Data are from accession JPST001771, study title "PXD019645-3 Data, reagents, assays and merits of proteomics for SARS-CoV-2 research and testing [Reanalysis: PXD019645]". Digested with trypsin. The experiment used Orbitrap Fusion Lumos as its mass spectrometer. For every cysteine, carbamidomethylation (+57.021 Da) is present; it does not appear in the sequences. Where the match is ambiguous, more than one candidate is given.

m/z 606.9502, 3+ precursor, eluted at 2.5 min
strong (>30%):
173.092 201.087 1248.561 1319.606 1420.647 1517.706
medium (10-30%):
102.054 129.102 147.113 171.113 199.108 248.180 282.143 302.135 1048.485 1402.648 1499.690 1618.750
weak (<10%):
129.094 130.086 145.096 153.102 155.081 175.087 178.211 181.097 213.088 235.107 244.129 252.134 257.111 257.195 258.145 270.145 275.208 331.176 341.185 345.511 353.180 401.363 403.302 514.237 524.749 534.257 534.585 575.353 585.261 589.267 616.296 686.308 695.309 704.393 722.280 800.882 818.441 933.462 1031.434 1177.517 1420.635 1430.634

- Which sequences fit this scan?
  AETPTAAEDDNEGDKKK
P(correct): 99%

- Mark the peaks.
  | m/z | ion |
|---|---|
| 102.054 | immonium E |
| 129.102 | y1-H2O |
| 130.086 | y1-NH3 |
| 147.113 | y1 |
| 171.113 | internal TP-CO |
| 173.092 | a2 |
| 181.097 | internal TP-H2O |
| 199.108 | internal TP |
| 201.087 | b2 |
| 244.129 | internal DK |
| 252.134 | internal PTA-H2O |
| 257.195 | y2-H2O |
| 270.145 | internal PTA |
| 275.208 | y2 |
| 302.135 | b3 |
| 403.302 | y3 |
| 524.749 | y9++ |
| 575.353 | y5 |
| 589.267 | y10++ |
| 704.393 | y6 |
| 800.882 | y15-H2O++ |
| 818.441 | y7 |
| 933.462 | y8 |
| 1048.485 | y9 |
| 1248.561 | y11 |
| 1319.606 | y12 |
| 1402.648 | y13-H2O |
| 1420.647 | y13 |
| 1499.690 | y14-H2O |
| 1517.706 | y14 |
| 1618.750 | y15 |

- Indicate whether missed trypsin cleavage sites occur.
  2, located after K15 and K16.